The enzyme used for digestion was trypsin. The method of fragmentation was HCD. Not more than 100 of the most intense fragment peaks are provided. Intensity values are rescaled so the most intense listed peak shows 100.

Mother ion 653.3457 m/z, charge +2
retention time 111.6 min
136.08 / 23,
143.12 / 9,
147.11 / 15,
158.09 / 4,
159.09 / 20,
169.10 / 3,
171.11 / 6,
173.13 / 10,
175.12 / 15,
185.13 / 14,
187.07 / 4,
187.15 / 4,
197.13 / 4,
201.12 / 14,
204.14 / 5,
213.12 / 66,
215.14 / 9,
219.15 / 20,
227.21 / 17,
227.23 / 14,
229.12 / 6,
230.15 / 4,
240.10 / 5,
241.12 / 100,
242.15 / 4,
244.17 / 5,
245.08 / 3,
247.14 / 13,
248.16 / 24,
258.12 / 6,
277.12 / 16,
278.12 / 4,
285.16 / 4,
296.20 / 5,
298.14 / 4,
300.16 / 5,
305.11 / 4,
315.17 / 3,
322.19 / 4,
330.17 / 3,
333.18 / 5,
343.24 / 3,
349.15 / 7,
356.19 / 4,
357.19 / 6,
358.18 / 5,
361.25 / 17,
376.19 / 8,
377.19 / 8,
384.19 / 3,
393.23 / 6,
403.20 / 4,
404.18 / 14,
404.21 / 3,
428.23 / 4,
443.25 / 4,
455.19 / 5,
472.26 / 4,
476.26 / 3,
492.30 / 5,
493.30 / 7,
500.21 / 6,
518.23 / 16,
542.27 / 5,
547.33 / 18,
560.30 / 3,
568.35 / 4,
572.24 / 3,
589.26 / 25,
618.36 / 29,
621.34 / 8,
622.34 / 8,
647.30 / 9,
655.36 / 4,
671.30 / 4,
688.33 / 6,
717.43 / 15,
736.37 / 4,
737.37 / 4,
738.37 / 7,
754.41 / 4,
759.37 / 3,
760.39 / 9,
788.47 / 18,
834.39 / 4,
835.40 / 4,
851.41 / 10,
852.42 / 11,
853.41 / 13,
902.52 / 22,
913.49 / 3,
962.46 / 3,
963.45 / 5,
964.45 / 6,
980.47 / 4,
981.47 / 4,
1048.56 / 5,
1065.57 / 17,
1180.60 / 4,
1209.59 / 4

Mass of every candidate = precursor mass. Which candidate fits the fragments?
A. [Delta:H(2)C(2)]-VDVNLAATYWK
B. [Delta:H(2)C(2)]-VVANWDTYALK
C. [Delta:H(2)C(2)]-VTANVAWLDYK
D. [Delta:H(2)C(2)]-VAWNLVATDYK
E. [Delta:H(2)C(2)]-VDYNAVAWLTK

E

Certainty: 90%
Peak labels:
147.11  y1
248.16  y2
361.25  y3
547.33  y4
618.36  y5
717.43  y6
788.47  y7
902.52  y8
1065.57  y9
1180.60  y10
241.12  b2
404.18  b3
518.23  b4
589.26  b5
688.33  b6
759.37  b7
230.15  y2-H2O
343.24  y3-H2O
443.25  y8-NH3++
500.21  b4-H2O
671.30  b6-NH3
213.12  a2
376.19  a3
143.12  int. AV-CO
171.11  int. AV
187.15  int. LT-CO
197.13  int. LT-H2O
215.14  int. LT
242.15  int. AVA
258.12  int. AW
278.12  int. YN
285.16  int. NAV
349.15  int. YNA
356.19  int. NAVA
357.19  int. VAW
428.23  int. AVAW
472.26  int. AWLT
136.08  imm Y
159.09  imm W